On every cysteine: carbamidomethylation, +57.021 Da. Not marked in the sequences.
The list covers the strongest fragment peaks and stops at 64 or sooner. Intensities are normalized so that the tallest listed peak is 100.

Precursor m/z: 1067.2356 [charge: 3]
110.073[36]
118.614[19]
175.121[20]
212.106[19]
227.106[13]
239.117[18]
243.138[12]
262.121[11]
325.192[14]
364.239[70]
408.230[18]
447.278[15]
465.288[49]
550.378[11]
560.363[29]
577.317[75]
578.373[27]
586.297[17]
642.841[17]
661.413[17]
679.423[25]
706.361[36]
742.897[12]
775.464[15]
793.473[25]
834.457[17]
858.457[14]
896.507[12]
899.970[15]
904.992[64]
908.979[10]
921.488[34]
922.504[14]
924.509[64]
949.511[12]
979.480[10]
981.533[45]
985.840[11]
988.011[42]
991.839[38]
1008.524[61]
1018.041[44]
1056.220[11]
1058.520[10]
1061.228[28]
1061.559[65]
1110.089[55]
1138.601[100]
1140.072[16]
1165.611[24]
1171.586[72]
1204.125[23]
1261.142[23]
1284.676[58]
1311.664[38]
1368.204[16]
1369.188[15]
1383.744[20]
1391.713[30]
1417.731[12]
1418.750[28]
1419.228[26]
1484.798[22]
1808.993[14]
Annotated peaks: 175.121 (y1 +R) | 577.317 (y5) | 706.361 (y6 +E) | 834.457 (y7 +K) | 921.488 (y8 +S) | 1008.524 (y9 +S) | 1171.586 (y10 +Y) | 586.297 (y10(2+)) | 1284.676 (y11 +L) | 642.841 (y11(2+)) | 1383.744 (y12 +V) | 1484.798 (y13 +T) | 742.897 (y13(2+)) | 1808.993 (y16 +PNL) | 904.992 (y16(2+)) | 1018.041 (y18(2+) +PE) | 1061.559 (y19(2+) +S) | 1110.089 (y20(2+) +P) | 1138.601 (y21(2+) +G) | 1204.125 (y22(2+) +M) | 1261.142 (y23(2+) +N) | 1311.664 (y24(2+) +T) | 1368.204 (y25(2+) +L) | 991.839 (y27(3+) +HT) | 364.239 (b3 +ILH) | 465.288 (b4 +T) | 578.373 (b5 +L) | 679.423 (b6 +T) | 793.473 (b7 +N) | 924.509 (b8 +M) | 981.533 (b9 +G) | 1165.611 (b11 +PS) | 1391.713 (b13 +PE) | 858.457 (b16(2+) +PNL) | 908.979 (b17(2+) +T) | 447.278 (b4-18) | 560.363 (b5-18) | 661.413 (b6-18) | 899.970 (b17-18(2+)) | 949.511 (b18-18(2+)) | 550.378 (a5) | 1061.228 (precursor-18(3+)) | 212.106 (int PN) | 227.106 (int PE) | 239.117 (int HT) | 325.192 (int PNL) | 110.073 (immonium H)
Match: ILHTLTNMGPSPEPNLTVLYSSKEPTGFR
Match probability: 99%
Could also be: nothing close
PTMs: none
Chemical formula: C143H227N37O44S
Matched intensity: 85%
Backbone bonds with an ion: 21 of 28
Source protein: Formate acetyltransferase (pflB, A0AAW9KBM5)
Position in protein: 345-373
Observed mass: 3198.685 Da
Order not shown by the fragments: P12-E13, P14-L16, P25-F28

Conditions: Experimental condition: material: bacterial cells; medium: meat simulation medium; time: exponential growth phase. The protein sample was treated with trypsin for digestion. Fragmentation was carried out by HCD, with Q Exactive HF-X as the instrument.